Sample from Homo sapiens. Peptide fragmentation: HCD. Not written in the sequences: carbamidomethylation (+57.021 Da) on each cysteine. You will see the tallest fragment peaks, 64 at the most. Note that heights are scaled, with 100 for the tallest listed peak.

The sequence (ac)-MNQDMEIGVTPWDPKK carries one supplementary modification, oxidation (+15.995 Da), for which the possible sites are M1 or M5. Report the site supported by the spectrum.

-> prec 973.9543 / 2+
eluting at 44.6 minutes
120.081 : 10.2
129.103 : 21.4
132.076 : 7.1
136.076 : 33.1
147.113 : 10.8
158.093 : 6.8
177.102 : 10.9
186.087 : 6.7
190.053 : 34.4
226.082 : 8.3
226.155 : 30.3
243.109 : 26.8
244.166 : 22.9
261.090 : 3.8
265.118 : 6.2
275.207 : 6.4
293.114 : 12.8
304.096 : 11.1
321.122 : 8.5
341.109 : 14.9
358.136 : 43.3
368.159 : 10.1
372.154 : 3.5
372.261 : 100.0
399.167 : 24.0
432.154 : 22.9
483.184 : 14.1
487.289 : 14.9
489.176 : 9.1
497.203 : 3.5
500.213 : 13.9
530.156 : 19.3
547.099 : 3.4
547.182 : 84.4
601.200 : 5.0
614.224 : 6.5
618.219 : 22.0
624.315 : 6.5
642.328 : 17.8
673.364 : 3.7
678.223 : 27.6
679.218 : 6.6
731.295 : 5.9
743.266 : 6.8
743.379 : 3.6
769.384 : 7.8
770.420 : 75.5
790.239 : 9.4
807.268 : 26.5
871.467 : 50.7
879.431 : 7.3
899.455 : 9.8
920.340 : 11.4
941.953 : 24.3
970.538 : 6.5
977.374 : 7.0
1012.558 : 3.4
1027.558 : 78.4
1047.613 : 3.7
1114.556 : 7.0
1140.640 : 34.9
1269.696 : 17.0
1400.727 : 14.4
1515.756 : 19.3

Compatible with b1 at 190.053, b3 at 432.154 and b4 at 547.182: M1. Not compatible: M5. Assigned site M1: (ac)-M(ox)NQDMEIGVTPWDPKK.

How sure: confident
Fragment ions:
  129.103 y1-H2O
  147.113 y1
  190.053 b1
  226.155 int PK
  243.109 int NQ
  261.090 int ME
  275.207 y2
  304.096 b2
  358.136 int NQD
  368.159 b3-CH4SO
  372.261 y3
  399.167 int PWD
  432.154 b3
  483.184 b4-CH4SO
  487.289 y4
  489.176 int NQDM
  500.213 int TPWD
  530.156 b4-NH3
  547.182 b4
  614.224 b5-CH4SO
  624.315 int PWDPK
  673.364 y5
  678.223 b5
  743.266 b6-CH4SO
  770.420 y6
  790.239 b6-NH3
  807.268 b6
  871.467 y7
  879.431 y15++
  920.340 b7
  941.953 precursor-CH4SO++
  970.538 y8
  977.374 b8
  1027.558 y9
  1140.640 y10
  1269.696 y11
  1400.727 y12
  1515.756 y13